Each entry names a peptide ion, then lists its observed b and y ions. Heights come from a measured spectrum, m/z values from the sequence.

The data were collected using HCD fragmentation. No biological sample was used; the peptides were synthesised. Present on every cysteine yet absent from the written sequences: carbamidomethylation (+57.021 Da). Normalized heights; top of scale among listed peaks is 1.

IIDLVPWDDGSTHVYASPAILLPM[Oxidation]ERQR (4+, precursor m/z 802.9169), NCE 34
- 175.12: 0.08 y(1)
- 227.18: 0.23 b(2)
- 230.14: 0.04 y(3)^2
- 303.18: 0.02 y(2)
- 342.20: 1.00 b(3)
- 416.71: 0.03 y(6)^2
- 455.29: 0.23 b(4)
- 459.28: 0.02 y(3)
- 473.25: 0.02 y(7)^2
- 529.79: 0.02 y(8)^2
- 554.35: 0.05 b(5)
- 633.01: 0.01 y(16)^3
- 670.38: 0.03 y(11)^2
- 713.90: 0.01 y(12)^2
- 714.71: 0.05 y(19)^3
- 749.41: 0.05 y(13)^2
- 753.05: 0.06 y(20)^3
- 791.39: 0.07 y(21)^3
- 830.95: 0.14 y(14)^2
- 832.41: 0.13 y(6)
- 853.42: 0.06 y(22)^3
- 856.42: 0.02 b(15)^2
- 880.48: 0.11 y(15)^2
- 885.77: 0.33 y(23)^3
- 918.79: 0.02 y(24)^3
- 949.01: 0.05 y(16)^2
- 956.49: 0.03 y(25)^3
- 999.53: 0.03 y(17)^2
- 1043.05: 0.02 y(18)^2
- 1058.58: 0.01 y(8)
- 1071.56: 0.09 y(19)^2
- 1129.07: 0.06 y(20)^2
- 1186.59: 0.07 y(21)^2
- 1279.63: 0.03 y(22)^2
- 1328.15: 0.02 y(23)^2

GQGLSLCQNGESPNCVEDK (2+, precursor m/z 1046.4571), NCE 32
- 147.11: 0.15 y(1)
- 186.09: 0.31 b(2)
- 243.11: 0.69 b(3)
- 262.14: 0.32 y(2)
- 356.19: 0.07 b(4)
- 391.18: 0.31 y(3)
- 443.22: 0.08 b(5)
- 490.25: 0.25 y(4)
- 556.31: 0.08 b(6)
- 650.28: 0.23 y(5)
- 764.32: 0.10 y(6)
- 861.38: 1.00 y(7)
- 948.41: 0.69 y(8)
- 1015.46: 0.07 b(10)
- 1077.45: 0.08 y(9)
- 1134.47: 0.41 y(10)
- 1144.51: 0.07 b(11)
- 1248.52: 0.33 y(11)
- 1376.57: 0.10 y(12)
- 1536.61: 0.28 y(13)
- 1649.69: 0.15 y(14)
- 1736.72: 0.14 y(15)

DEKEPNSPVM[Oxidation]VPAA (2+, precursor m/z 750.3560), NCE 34
- 161.09: 0.05 y(2)
- 245.08: 0.03 b(2)
- 258.14: 1.00 y(3)
- 357.21: 0.09 y(4)
- 373.17: 0.04 b(3)
- 400.67: 0.01 b(7)^2
- 449.20: 0.05 b(8)^2
- 498.74: 0.04 b(9)^2
- 502.21: 0.14 b(4)
- 504.25: 0.01 y(5)
- 572.25: 0.04 b(10)^2
- 599.27: 0.01 b(5)
- 700.37: 0.02 y(7)
- 713.31: 0.03 b(6)
- 800.34: 0.09 b(7)
- 897.39: 0.01 b(8)
- 996.46: 0.06 b(9)
- 998.50: 0.03 y(10)
- 1143.50: 0.05 b(10)
- 1242.57: 0.05 b(11)

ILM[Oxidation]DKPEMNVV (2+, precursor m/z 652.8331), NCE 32
- 118.09: 0.27 y(1)
- 217.15: 0.38 y(2)
- 227.18: 0.76 b(2)
- 374.21: 0.23 b(3)
- 489.24: 0.10 b(4)
- 544.76: 0.17 b(9)^2
- 688.33: 0.17 y(6)
- 816.43: 0.09 y(7)
- 843.43: 0.23 b(7)
- 931.46: 0.14 y(8)
- 974.47: 0.40 b(8)
- 1078.49: 0.46 y(9)
- 1088.51: 1.00 b(9)
- 1187.58: 0.10 b(10)

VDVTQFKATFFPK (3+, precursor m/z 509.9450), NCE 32
- 147.11: 0.23 y(1)
- 215.10: 0.44 b(2)
- 244.17: 1.00 y(2)
- 314.17: 0.04 b(3)
- 391.23: 0.12 y(3)
- 493.28: 0.03 y(8)^2
- 538.30: 0.06 y(4)
- 557.31: 0.11 y(9)^2
- 607.83: 0.65 y(10)^2
- 639.35: 0.10 y(5)
- 657.37: 0.56 y(11)^2
- 710.39: 0.29 y(6)
- 714.88: 0.98 y(12)^2
- 838.48: 0.27 y(7)
- 985.55: 0.32 y(8)
- 1113.61: 0.12 y(9)
- 1214.66: 0.07 y(10)

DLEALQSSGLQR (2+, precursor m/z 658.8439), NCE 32
- 175.12: 0.11 y(1)
- 229.12: 0.64 b(2)
- 303.18: 0.08 y(2)
- 358.16: 0.60 b(3)
- 388.21: 0.02 y(7)^2
- 416.26: 0.03 y(3)
- 429.20: 0.53 b(4)
- 444.75: 0.01 y(8)^2
- 473.28: 0.16 y(4)
- 542.28: 0.10 b(5)
- 544.79: 0.01 y(10)^2
- 560.32: 0.28 y(5)
- 647.35: 0.83 y(6)
- 670.34: 0.02 b(6)
- 775.41: 1.00 y(7)
- 888.49: 0.54 y(8)
- 901.43: 0.01 b(9)
- 959.53: 0.47 y(9)
- 1088.57: 0.17 y(10)

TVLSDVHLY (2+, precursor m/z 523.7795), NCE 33
- 182.08: 0.05 y(1)
- 201.12: 1.00 b(2)
- 295.17: 0.04 y(2)
- 314.21: 0.05 b(3)
- 367.18: 0.01 y(6)^2
- 401.24: 0.01 b(4)
- 423.72: 0.03 y(7)^2
- 432.22: 0.49 y(3)
- 473.26: 0.01 y(8)^2
- 516.27: 0.01 b(5)
- 531.29: 0.20 y(4)
- 646.32: 0.09 y(5)
- 733.35: 0.32 y(6)
- 752.39: 0.01 b(7)
- 846.44: 0.66 y(7)
- 945.50: 0.02 y(8)

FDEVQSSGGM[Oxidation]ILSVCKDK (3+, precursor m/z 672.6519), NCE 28
- 147.11: 0.07 y(1)
- 262.14: 0.05 y(2)
- 263.10: 0.86 b(2)
- 368.69: 0.02 y(6)^2
- 390.23: 0.05 y(3)
- 392.15: 0.95 b(3)
- 425.23: 0.02 y(7)^2
- 481.77: 0.01 y(8)^2
- 491.21: 0.23 b(4)
- 550.27: 0.14 y(4)
- 583.80: 0.03 y(10)^2
- 612.31: 0.16 y(11)^2
- 619.27: 0.07 b(5)
- 649.33: 0.08 y(5)
- 655.83: 0.31 y(12)^2
- 699.34: 0.89 y(13)^2
- 706.30: 0.03 b(6)
- 736.37: 0.37 y(6)
- 763.37: 1.00 y(14)^2
- 812.91: 0.55 y(15)^2
- 849.45: 0.21 y(7)
- 877.43: 0.47 y(16)^2
- 934.94: 0.33 y(17)^2
- 935.42: 0.35 b(17)^2
- 962.53: 0.08 y(8)
- 1054.41: 0.04 b(10)
- 1109.57: 0.01 y(9)
- 1166.59: 0.02 y(10)
- 1223.61: 0.05 y(11)
- 1310.64: 0.04 y(12)
- 1397.68: 0.05 y(13)

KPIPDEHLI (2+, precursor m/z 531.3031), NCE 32
- 132.10: 0.02 y(1)
- 226.15: 0.12 b(2)
- 245.19: 0.17 y(2)
- 339.24: 0.35 b(3)
- 362.19: 0.07 y(6)^2
- 382.24: 0.14 y(3)
- 409.21: 0.73 b(7)^2
- 465.76: 0.28 b(8)^2
- 467.26: 0.06 y(8)^2
- 511.29: 0.14 y(4)
- 551.32: 0.14 b(5)
- 626.31: 0.03 y(5)
- 680.36: 0.35 b(6)
- 723.37: 1.00 y(6)
- 817.42: 0.57 b(7)
- 836.45: 0.16 y(7)
- 930.50: 0.04 b(8)
- 933.50: 0.34 y(8)

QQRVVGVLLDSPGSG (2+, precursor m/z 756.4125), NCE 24
- 163.07: 0.01 y(2)
- 220.09: 0.01 y(3)
- 257.12: 0.01 b(2)
- 317.15: 1.00 y(4)
- 384.23: 0.01 b(7)^2
- 404.18: 0.25 y(5)
- 413.23: 0.01 b(3)
- 440.77: 0.04 b(8)^2
- 497.31: 0.02 b(9)^2
- 512.29: 0.04 b(4)
- 519.20: 0.06 y(6)
- 554.83: 0.06 b(10)^2
- 598.34: 0.08 b(11)^2
- 611.36: 0.11 b(5)
- 632.29: 0.09 y(7)
- 646.87: 0.02 b(12)^2
- 668.38: 0.02 b(6)
- 675.38: 0.05 b(13)^2
- 718.90: 0.08 b(14)^2
- 745.37: 0.14 y(8)
- 767.45: 0.26 b(7)
- 844.44: 0.01 y(9)
- 880.54: 0.16 b(8)
- 901.46: 0.05 y(10)
- 993.62: 0.18 b(9)
- 1000.53: 0.02 y(11)
- 1108.65: 0.24 b(10)
- 1195.68: 0.55 b(11)
- 1255.70: 0.01 y(13)

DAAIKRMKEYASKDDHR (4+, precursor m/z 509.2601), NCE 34
- 156.59: 0.04 y(2)^2
- 175.12: 0.61 y(1)
- 187.07: 0.47 b(2)
- 214.11: 0.08 y(3)^2
- 258.11: 0.21 b(3)
- 271.62: 0.06 y(4)^2
- 312.18: 1.00 y(2)
- 328.20: 0.04 b(6)^2
- 335.67: 0.04 y(5)^2
- 371.19: 0.02 b(4)
- 379.18: 0.10 y(6)^2
- 393.72: 0.02 b(7)^2
- 414.70: 0.03 y(7)^2
- 427.20: 0.14 y(3)
- 457.77: 0.04 b(8)^2
- 496.23: 0.12 y(8)^2
- 498.27: 0.07 b(13)^3
- 512.58: 0.03 y(12)^3
- 536.61: 0.07 b(14)^3
- 542.23: 0.27 y(4)
- 555.28: 0.24 y(13)^3
- 560.75: 0.04 y(9)^2
- 574.95: 0.12 b(15)^3
- 592.98: 0.24 y(14)^3
- 616.66: 0.46 y(15)^3
- 620.64: 0.03 b(16)^3
- 639.34: 0.08 b(11)^2
- 640.34: 0.09 y(16)^3
- 670.33: 0.06 y(5)
- 682.85: 0.07 b(12)^2
- 757.36: 0.09 y(6)
- 828.40: 0.03 y(7)

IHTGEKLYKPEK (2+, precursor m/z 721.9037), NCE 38
- 147.11: 0.16 y(1)
- 251.15: 1.00 b(2)
- 276.16: 0.13 y(2)
- 352.20: 0.11 b(3)
- 373.21: 0.86 y(3)
- 501.30: 0.20 y(4)
- 664.37: 0.13 y(5)
- 665.36: 0.15 y(11)^2
- 666.36: 0.05 b(6)
- 905.55: 0.06 y(7)
- 1091.61: 0.09 y(9)
- 1192.66: 0.25 y(10)

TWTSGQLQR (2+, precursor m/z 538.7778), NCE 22
- 175.12: 0.03 y(1)
- 288.13: 0.54 b(2)
- 303.18: 0.03 y(2)
- 389.18: 0.08 b(3)
- 395.21: 0.03 y(7)^2
- 416.26: 0.03 y(3)
- 476.21: 0.01 b(4)
- 488.25: 0.06 y(8)^2
- 533.24: 0.01 b(5)
- 544.32: 0.02 y(4)
- 601.34: 0.09 y(5)
- 661.29: 0.01 b(6)
- 688.37: 0.24 y(6)
- 774.38: 0.01 b(7)
- 789.42: 1.00 y(7)
- 902.44: 0.01 b(8)
- 975.50: 0.01 y(8)

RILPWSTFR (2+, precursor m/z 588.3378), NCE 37
- 175.12: 1.00 y(1)
- 270.19: 0.09 b(2)
- 322.19: 0.06 y(2)
- 383.28: 0.25 b(3)
- 397.20: 0.08 y(6)^2
- 480.33: 0.04 b(4)
- 510.27: 0.10 y(4)
- 666.41: 0.13 b(5)
- 696.35: 0.11 y(5)
- 753.44: 0.14 b(6)
- 793.40: 0.59 y(6)
- 854.49: 0.18 b(7)
- 906.48: 0.31 y(7)
- 1001.56: 0.13 b(8)
- 1019.57: 0.40 y(8)